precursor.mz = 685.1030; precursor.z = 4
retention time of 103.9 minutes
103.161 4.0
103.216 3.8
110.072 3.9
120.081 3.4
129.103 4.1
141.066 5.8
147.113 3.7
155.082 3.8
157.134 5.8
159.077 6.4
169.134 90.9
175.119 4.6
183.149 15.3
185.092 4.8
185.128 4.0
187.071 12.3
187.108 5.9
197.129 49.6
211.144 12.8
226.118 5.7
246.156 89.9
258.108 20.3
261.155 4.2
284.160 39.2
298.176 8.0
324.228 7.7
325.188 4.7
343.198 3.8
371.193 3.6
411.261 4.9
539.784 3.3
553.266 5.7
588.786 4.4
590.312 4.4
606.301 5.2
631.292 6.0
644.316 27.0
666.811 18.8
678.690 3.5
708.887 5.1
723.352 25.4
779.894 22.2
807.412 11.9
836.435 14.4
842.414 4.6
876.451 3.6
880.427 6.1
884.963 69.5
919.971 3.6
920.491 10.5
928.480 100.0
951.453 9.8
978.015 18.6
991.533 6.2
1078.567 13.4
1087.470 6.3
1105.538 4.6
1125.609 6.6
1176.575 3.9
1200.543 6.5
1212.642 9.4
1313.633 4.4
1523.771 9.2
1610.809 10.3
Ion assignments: 147.11 -> y1 +K, 807.41 -> y7, 920.49 -> y8 +L, 991.53 -> y9 +A, 1078.57 -> y10 +S, 539.78 -> y10^2, 708.89 -> y14^2, 187.07 -> b2 +AD, 258.11 -> b3 +A, 371.19 -> b4 +L, 129.10 -> y1-H2O, 928.48 -> y18-NH3^2, 159.08 -> a2, 343.20 -> a4, 226.12 -> internal PGA, 110.07 -> H immonium
Likeliest peptide: ADALASAAGHLDDLPGALSALSDLHAHK (0.90)
Modified residues: none | Elemental formula: C118H189N35O40 | Precursor error: -0.1 ppm | Matched intensity: 24% | Bond coverage: 9 of 27 | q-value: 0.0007 | Observed mass: 2736.383 Da

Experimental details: Species: Mus musculus. Conditions of this sample: strain: C57BL/10J; extract: SDS lysate, MED FASP LysC and trypsin digest. The proteins had been digested by trypsin. The instrument in this experiment was Q Exactive HF; ions were fragmented by HCD.